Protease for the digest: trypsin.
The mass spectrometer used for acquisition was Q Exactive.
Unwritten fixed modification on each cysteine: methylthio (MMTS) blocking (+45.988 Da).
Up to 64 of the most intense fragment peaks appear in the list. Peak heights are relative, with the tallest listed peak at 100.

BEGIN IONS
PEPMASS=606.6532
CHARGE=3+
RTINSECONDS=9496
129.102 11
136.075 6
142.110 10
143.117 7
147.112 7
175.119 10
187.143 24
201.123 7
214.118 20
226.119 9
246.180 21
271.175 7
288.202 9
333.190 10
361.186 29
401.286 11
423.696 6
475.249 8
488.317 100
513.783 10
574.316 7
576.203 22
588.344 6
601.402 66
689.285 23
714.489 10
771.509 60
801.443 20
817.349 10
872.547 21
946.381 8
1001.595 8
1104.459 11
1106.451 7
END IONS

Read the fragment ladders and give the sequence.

Precursor (3+) at m/z 606.6532: neutral mass 1816.938 Da.

y series, reading in from the C-terminus, initial value water plus a proton (19.018):
y1 175.119: +156.101 = R
y2 288.202: +113.083 = L/I
y3 401.286: +113.084 = L/I
y4 488.317: +87.031 = S
y5 601.402: +113.085 = L/I
y6 714.489: +113.087 = L/I
y7 771.509: +57.020 = G
y8 872.547: +101.038 = T
y9 1001.595: +129.048 = E
Delta mass, final y ion to intact peptide (MH+): 816.35 = a stretch of undetermined residues

b ions, from the N-terminus, starting at a proton (1.007):
b ion 576.203: +575.196 = a stretch of undetermined residues
b ion 689.285: +113.082 = L/I
b ion 817.349: +128.064 = Q
b ion 946.381: +129.032 = E
b ion 1104.459: +158.078 = a gap (could be A + S, or G + T, in either order)

From these steps alone: <gap 575.196>LQETGLLSLLR. L is written for L/I.

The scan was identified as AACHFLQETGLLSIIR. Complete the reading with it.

575.196: AAC[+45.9877]HF, 575.198 by calculation
Calculated mass 1816.933 Da; observed 1816.938 Da.

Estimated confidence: almost certain
Ions assigned: 175.119 (y1) | 288.202 (y2) | 401.286 (y3) | 488.317 (y4) | 601.402 (y5) | 714.489 (y6) | 771.509 (y7) | 872.547 (y8) | 1001.595 (y9) | 576.203 (b5) | 689.285 (b6) | 817.349 (b7) | 946.381 (b8) | 1104.459 (b10) | 271.175 (y2-NH3) | 201.123 (LS internal)